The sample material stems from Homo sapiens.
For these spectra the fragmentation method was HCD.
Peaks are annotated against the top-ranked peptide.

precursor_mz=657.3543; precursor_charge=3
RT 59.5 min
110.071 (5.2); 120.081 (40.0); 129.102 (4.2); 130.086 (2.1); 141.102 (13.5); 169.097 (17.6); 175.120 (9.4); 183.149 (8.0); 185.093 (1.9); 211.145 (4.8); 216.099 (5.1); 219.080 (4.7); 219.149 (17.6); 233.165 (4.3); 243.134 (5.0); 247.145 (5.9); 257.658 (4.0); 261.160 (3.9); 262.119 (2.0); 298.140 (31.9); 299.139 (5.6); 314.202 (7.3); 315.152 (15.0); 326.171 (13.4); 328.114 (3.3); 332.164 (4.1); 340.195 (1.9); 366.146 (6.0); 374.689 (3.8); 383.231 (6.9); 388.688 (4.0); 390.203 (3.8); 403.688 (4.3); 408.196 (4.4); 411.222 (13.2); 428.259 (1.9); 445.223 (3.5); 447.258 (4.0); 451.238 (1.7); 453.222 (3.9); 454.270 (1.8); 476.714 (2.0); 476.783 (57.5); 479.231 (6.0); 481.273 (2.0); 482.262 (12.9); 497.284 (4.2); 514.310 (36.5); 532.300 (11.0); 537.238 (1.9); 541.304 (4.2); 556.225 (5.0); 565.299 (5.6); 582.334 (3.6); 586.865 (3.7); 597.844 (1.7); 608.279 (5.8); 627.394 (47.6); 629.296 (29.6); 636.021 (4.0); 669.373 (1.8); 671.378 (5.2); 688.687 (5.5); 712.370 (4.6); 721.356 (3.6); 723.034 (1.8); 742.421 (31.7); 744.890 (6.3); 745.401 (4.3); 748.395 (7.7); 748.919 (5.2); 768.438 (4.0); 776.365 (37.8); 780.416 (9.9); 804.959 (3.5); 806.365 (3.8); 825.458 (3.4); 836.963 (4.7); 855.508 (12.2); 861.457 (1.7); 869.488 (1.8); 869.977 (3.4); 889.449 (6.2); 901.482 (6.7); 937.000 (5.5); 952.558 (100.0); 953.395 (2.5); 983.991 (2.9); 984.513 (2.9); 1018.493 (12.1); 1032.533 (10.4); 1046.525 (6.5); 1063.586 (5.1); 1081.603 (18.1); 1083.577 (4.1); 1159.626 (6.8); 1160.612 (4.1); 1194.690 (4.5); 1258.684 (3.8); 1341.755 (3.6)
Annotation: 952.558 = y8, 476.783 = y8²⁺, 627.394 = y5, 120.081 = imm(F), 776.365 = b7, 514.310 = y4, 298.140 = b3, 742.421 = y6, 629.296 = b6, 1081.603 = y9, 169.097 = b2, 141.102 = a2, 326.171 = int(PLD), 411.222 = b4, 482.262 = b5, 855.508 = y7, 1018.493 = b9, 532.300 = y9-H2O²⁺, 780.416 = y13²⁺, 175.120 = y1, 183.149 = int(PL-CO), 314.202 = y5²⁺, 383.231 = a4, 901.482 = y15²⁺, 889.449 = b8, 366.146 = int(AM(+15.99)F), 479.231 = int(IAM(+15.99)F), 565.299 = b6-CH4SO, 937.000 = y16²⁺, 671.378 = y11²⁺, 1063.586 = y9-H2O, 243.134 = int(EI), 211.145 = int(PL), 219.080 = int(AM(+15.99)), 836.963 = y14²⁺, 712.370 = b7-CH4SO, 1194.690 = y10, 408.196 = int(M(+15.99)FL), 233.165 = int(FL-CO), 497.284 = y4-NH3, 541.304 = y9²⁺, 332.164 = int(IAM(+15.99)), 636.021 = precursor-CH4SO³⁺, 257.658 = y4²⁺, 261.160 = int(FL), 390.203 = int(FLE), 1341.755 = y11, 804.959 = y14-CH4SO²⁺, 428.259 = y7²⁺, 537.238 = int(M(+15.99)FLE), 597.844 = y10²⁺, 861.457 = a8
Candidate sequences:
1) PAEIAM(+15.99)FLEPLDLPNKR	very strong, 99%
Chemical formula: C89H144N22O26S | Precursor error: +3.4 ppm | Share of listed intensity explained: 77% | Bond coverage: 14 of 16 | From protein: Sentrin-specific protease 8 (SENP8, Q96LD8) | Protein positions: 68-84 | Species: Homo sapiens | Neutral mass: 1969.041 Da